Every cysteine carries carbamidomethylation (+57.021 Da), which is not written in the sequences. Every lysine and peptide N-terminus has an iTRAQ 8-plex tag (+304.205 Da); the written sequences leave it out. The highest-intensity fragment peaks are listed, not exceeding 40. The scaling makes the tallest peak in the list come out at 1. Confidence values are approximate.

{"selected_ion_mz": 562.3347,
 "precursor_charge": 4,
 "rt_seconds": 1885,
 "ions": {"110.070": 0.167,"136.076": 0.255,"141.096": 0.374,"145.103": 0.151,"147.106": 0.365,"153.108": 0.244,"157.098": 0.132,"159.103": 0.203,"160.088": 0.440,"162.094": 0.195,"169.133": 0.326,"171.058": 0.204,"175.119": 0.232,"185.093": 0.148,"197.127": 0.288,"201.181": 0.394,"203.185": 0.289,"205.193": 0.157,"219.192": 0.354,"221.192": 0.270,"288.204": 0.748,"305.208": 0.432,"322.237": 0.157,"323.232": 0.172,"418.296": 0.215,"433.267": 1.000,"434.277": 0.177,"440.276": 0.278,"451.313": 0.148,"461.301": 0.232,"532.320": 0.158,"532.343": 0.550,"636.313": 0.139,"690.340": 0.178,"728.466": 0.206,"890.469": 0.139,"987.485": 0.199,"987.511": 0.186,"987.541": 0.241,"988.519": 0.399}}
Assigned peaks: 175.119 -> y1, 288.204 -> y2, 433.267 -> b1, 532.343 -> b2, 690.340 -> y6, 728.466 -> b4, 890.469 -> y8, 987.511 -> y9
Ranking:
- QVPVVKPSLGTEDLR | 99%
Modified residues: only the fixed ones
Share of listed intensity explained: 29%
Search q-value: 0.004

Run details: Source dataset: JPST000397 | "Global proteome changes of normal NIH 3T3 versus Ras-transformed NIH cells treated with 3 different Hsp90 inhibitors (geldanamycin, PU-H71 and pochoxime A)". The biological material was derived from Mus musculus. Recorded for this sample: material: cultured fibroblast cells; time: 24 h treatment; medium: DMEM with 10% fetal bovine serum; mixed in run: normal NIH-3T3 and Ras-transformed NIH-3T3 cells treated with vehicle (DMSO), geldanamycin, PU-H71 or pochoxime A. Enzymatic digestion was performed using trypsin. Acquisition instrument: TripleTOF 5600.